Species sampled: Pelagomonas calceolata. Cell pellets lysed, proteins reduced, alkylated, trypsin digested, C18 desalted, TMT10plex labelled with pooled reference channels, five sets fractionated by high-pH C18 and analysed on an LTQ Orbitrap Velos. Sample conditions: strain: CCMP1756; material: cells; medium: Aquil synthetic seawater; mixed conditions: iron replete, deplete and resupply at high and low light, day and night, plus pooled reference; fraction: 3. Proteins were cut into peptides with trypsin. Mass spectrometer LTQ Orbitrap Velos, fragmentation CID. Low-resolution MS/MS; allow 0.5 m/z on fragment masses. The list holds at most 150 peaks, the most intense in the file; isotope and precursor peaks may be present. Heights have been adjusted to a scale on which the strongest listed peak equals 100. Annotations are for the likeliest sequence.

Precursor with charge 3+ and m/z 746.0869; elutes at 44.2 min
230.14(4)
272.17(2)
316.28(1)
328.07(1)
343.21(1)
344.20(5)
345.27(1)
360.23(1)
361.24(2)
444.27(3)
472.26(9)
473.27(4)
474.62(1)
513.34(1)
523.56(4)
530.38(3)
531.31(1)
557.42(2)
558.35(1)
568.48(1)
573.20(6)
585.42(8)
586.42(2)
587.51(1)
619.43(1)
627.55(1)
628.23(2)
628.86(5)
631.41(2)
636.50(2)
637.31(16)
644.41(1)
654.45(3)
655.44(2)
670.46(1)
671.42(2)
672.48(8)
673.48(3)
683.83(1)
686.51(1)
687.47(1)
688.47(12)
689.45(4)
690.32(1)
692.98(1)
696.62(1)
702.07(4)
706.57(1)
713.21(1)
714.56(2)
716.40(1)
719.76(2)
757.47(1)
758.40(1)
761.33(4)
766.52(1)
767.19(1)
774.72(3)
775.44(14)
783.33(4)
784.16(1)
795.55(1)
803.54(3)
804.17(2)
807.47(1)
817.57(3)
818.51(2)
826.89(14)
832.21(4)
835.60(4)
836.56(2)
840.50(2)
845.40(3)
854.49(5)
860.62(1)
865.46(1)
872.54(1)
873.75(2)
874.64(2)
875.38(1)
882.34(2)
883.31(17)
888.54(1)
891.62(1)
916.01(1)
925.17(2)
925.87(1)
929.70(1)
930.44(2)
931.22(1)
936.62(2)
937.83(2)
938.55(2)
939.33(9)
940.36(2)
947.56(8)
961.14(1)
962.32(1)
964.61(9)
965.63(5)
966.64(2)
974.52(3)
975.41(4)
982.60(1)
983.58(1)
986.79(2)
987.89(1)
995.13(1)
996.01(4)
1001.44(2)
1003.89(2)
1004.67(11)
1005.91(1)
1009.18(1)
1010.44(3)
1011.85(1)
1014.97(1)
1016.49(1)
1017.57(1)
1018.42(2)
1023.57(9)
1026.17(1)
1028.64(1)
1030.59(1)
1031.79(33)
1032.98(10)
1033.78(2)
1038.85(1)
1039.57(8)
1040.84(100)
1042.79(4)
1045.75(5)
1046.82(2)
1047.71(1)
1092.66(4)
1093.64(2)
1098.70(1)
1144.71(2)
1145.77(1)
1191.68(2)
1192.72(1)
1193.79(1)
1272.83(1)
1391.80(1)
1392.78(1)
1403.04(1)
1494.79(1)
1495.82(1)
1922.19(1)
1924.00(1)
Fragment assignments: 530.38 -> y(5), 631.41 -> y(6), 688.47 -> y(7), 1045.75 -> y(8), 523.56 -> y(8)(2+), 573.20 -> y(9)(2+), 637.31 -> y(10)(2+), 826.89 -> y(13)(2+), 883.31 -> y(14)(2+), 344.20 -> b(1), 472.26 -> b(2), 585.42 -> b(3), 672.48 -> b(4), 835.60 -> b(5), 964.61 -> b(6), 1092.66 -> b(7), 1191.68 -> b(8), 775.44 -> b(9)(2+), 803.54 -> b(10)(2+), 939.33 -> b(13)(2+), 1031.79 -> b(15)(2+), 654.45 -> b(4)-18, 873.75 -> b(12)-18(2+), 444.27 -> a(2), 557.42 -> a(3), 531.31 -> y(5) M+1, 586.42 -> b(3) M+1, 673.48 -> b(4) M+1, 689.45 -> y(7) M+1, 836.56 -> b(5) M+1, 1046.82 -> y(8) M+1, 1093.64 -> b(7) M+1, 1192.72 -> b(8) M+1
Candidate sequences: {"[TMT6plex]-NQLSYEQVK[TMT6plex]GTGLANR": "99%"}
Elemental formula: C91[13C]8H164N26[15N]2O30
Theoretical neutral mass: 2235.2377 Da
Precursor mass error: +0.5 ppm
Precursor neutral mass: 2235.239 Da